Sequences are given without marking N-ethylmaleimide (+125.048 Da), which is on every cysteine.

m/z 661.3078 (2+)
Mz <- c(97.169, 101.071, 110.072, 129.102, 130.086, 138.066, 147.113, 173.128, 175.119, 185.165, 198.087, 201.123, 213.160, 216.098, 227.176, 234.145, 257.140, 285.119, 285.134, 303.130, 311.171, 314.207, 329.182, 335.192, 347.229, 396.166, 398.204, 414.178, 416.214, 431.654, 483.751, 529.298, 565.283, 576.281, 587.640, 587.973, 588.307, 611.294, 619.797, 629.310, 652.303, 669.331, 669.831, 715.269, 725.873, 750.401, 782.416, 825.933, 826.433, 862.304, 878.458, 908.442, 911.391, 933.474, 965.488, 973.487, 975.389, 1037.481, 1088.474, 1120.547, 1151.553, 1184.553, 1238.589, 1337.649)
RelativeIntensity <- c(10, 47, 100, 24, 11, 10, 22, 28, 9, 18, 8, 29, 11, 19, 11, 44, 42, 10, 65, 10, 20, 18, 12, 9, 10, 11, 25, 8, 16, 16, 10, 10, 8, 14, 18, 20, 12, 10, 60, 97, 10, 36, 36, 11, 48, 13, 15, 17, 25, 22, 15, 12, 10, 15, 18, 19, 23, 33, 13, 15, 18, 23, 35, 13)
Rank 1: HFEADDM[+15.9949]LISK
Chance of being right: 0.99
PTMs: oxidation on M7; Molecular formula: C57H88N14O20S; Calculated monoisotopic mass: 1320.6020 Da; Intensity explained: 46%; Bonds covered: 8 of 10; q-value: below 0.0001; Precursor neutral mass: 1320.601 Da
Fragment assignments: 110.072 is imm H, 129.102 is y1-H2O, 130.086 is y1-NH3, 147.113 is y1, 234.145 is y2, 257.140 is a2, 285.134 is b2, 314.207 is LIS internal, 347.229 is y3, 396.166 is b3-H2O, 414.178 is b3, 431.654 is b7(2+), 629.310 is prec-CH4SO(2+), 652.303 is prec-H2O(2+), 715.269 is b6, 862.304 is b7, 908.442 is y8, 911.391 is b8-CH4SO, 973.487 is y9-CH4SO, 975.389 is b8, 1037.481 is y9, 1088.474 is b9, 1120.547 is y10-CH4SO, 1184.553 is y10
Probably co-isolated: LSQSIIVSGESGAGKTESTK (3+, m/z 660.35): 201.123 is b2, 329.182 is b3, 335.192 is y3, 416.214 is b4, 529.298 is b5, 565.283 is y5, 750.401 is y7, 878.458 is y9, 965.488 is y10, 1151.553 is y12, 1238.589 is y13, 1337.649 is y14

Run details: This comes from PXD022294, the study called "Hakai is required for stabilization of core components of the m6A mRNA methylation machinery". The biological source of the sample is Drosophila melanogaster. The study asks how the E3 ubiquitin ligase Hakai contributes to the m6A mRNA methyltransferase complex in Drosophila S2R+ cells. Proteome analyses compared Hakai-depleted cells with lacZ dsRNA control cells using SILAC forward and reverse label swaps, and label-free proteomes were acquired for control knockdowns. Sample details: strain: S2R+; material: cells; genotype: control knockdown (lacZ dsRNA). The digestion used trypsin. Mass spectrometer: Q Exactive Plus. Fragmentation method: HCD.